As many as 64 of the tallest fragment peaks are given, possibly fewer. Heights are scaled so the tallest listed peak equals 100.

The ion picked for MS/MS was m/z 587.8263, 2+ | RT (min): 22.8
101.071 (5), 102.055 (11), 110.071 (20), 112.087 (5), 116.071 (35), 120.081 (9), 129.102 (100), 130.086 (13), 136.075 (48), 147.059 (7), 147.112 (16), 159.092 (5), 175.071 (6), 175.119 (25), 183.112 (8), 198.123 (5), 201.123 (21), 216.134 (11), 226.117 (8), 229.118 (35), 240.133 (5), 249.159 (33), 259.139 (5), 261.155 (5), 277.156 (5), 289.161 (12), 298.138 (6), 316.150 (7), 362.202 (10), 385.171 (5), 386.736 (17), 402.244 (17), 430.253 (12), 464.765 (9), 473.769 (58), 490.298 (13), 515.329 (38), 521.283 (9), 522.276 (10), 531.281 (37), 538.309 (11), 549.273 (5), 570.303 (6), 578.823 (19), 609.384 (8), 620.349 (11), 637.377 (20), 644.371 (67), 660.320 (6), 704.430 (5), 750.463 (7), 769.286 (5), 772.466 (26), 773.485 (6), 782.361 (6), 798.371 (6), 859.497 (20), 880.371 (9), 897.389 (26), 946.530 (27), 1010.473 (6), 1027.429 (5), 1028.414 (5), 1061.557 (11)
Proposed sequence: LDSSKELLNR
Probability correct: 0.99
Alternatives: none in contention
Bond coverage: 9 of 9 | Organism: Homo sapiens | Order taken from the database: none
Explained peaks:
mz,ion
102.055,imm E
112.087,imm R-NH3
175.071,int SS
175.119,y1
198.123,int SK-H2O
201.123,a2
216.134,int SK
229.118,b2
289.161,y2
298.138,b3-H2O
316.150,b3
385.171,b4-H2O
386.736,y6^2
402.244,y3
430.253,y7^2
464.765,y8-H2O^2
473.769,y8^2
515.329,y4
522.276,y9-H2O^2
531.281,b5
578.823,precursor-H2O^2
644.371,y5
660.320,b6
772.466,y6
859.497,y7
946.530,y8
1061.557,y9

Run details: Source species: Homo sapiens. Sample details: material: ejaculated spermatozoa. Protease used: trypsin. Fragmentation technique: HCD.